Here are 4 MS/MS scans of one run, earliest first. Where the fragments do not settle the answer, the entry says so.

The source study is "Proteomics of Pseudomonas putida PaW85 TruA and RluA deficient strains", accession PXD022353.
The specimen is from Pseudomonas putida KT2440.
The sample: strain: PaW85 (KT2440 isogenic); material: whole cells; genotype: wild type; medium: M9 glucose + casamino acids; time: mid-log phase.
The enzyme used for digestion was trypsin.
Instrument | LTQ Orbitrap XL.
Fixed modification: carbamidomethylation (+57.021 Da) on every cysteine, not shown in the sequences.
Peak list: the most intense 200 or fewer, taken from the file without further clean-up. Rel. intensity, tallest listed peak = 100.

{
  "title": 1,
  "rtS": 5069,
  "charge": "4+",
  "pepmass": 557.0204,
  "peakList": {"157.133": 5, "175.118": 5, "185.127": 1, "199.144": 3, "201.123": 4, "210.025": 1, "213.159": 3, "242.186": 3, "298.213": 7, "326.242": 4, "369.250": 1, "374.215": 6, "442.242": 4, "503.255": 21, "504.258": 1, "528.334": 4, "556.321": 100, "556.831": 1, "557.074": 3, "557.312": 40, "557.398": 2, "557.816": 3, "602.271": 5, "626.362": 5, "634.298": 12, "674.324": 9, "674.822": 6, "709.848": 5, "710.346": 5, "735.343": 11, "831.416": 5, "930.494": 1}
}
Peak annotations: 175.118 = y1 +R; 374.215 = y3 +QA; 503.255 = y4 +E; 634.298 = y5 +M; 735.343 = y6 +T; 242.186 = b2 +IK; 674.324 = b11 2+; 709.848 = b12 2+ +A; 504.258 = y4 M+1; 674.822 = b11 2+ M+1; 710.346 = b12 2+ M+1
Best match: IKGYHAHVYYDAATMEQAR picked at isotope +1
Estimated probability: 90%
Other possibilities: none found
Explained intensity: 30% | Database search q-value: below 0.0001 | Observed mass: 2224.052 Da (M+1 peak) | Order taken from the database: I1-K2, G3-D11, Q17-A18

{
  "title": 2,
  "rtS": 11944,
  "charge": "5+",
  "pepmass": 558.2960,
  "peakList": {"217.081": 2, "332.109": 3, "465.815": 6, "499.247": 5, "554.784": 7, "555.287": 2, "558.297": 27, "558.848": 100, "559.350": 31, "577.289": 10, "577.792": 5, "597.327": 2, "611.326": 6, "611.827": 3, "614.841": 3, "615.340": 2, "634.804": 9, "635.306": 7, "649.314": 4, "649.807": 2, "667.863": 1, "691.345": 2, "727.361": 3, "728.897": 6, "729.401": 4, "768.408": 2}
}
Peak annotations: 499.247 = y8 2+; 577.289 = y10 2+ +GV; 634.804 = y11 2+ +D; 691.345 = y12 2+ +L; 554.784 = b10 2+; 611.326 = b11 2+ +L; 667.863 = b12 2+ +I; 597.327 = b17 3+; 555.287 = b10 2+ M+1; 577.792 = y10 2+ M+1; 611.827 = b11 2+ M+1; 635.306 = y11 2+ M+1
Best match: LDEKVIHSADLIALDGVEEGGFFRR picked at isotope +1
Estimated probability: 90%
Other possibilities: none found
Explained intensity: 23% | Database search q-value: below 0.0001 | Observed mass: 2786.444 Da (M+1 peak) | Order taken from the database: L1-D10, G16-V17, E18-R25

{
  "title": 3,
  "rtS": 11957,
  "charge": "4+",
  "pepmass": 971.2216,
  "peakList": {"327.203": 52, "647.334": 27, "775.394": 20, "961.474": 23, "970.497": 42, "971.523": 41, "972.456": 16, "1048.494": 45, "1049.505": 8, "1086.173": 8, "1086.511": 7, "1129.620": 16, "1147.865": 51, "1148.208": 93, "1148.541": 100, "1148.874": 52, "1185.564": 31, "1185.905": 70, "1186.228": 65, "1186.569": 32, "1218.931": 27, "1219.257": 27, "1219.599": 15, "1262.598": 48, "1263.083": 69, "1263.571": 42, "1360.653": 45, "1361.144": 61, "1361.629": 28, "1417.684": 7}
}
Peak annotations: 647.334 = y6; 775.394 = y7 +Q; 961.474 = y8 +W; 1048.494 = y9 +S; 1147.865 = y31 3+; 1185.564 = y32 3+ +L; 327.203 = b3 +LNV; 1360.653 = b13; 1262.598 = b23 2+; 1049.505 = y9 M+1; 1148.208 = y31 3+ M+1; 1148.541 = y31 3+ M+2; 1148.874 = y31 3+ M+3; 1185.905 = y32 3+ M+1
Best match: LNVLGEGGDSFRDDVESERYDVAPVISWQVNDATK picked at isotope +1
Estimated probability: 60%
Other possibilities: none found
Observed mass: 3880.857 Da (M+1 peak)

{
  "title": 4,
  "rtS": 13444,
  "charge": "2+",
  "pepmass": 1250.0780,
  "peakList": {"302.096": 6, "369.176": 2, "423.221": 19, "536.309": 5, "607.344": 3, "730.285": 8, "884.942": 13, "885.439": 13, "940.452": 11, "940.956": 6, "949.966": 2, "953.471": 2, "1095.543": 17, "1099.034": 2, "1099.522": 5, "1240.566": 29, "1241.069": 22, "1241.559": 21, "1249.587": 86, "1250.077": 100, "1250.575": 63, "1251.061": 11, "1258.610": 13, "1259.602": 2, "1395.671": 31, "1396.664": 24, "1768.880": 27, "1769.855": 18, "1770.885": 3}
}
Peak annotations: 423.221 = y3 +FEK; 536.309 = y4 +L; 607.344 = y5 +A; 953.471 = y8 +SMQ; 1095.543 = y10 +AA; 1258.610 = y11 +Y; 1395.671 = y12 +H; 1768.880 = y15 +PYI; 884.942 = y15 2+; 1099.034 = y19 2+; 302.096 = b3 +EGD; 730.285 = b7; 1240.566 = b11; 940.452 = y16-H2O 2+; 1249.587 = precursor 2+; 885.439 = y15 2+ M+1; 940.956 = y16-H2O 2+ M+1; 1241.559 = b11 M+1; 1259.602 = y11 M+1; 1396.664 = y12 M+1
Best match: EGDIADEPYIHYAASMQALFEK picked at isotope +1
Estimated probability: 90%
Other possibilities: none found
Explained intensity: 60% | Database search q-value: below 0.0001 | Observed mass: 2498.141 Da (M+1 peak) | Order taken from the database: E1-D3, I4-E7, P8-I10, S15-Q17, F20-K22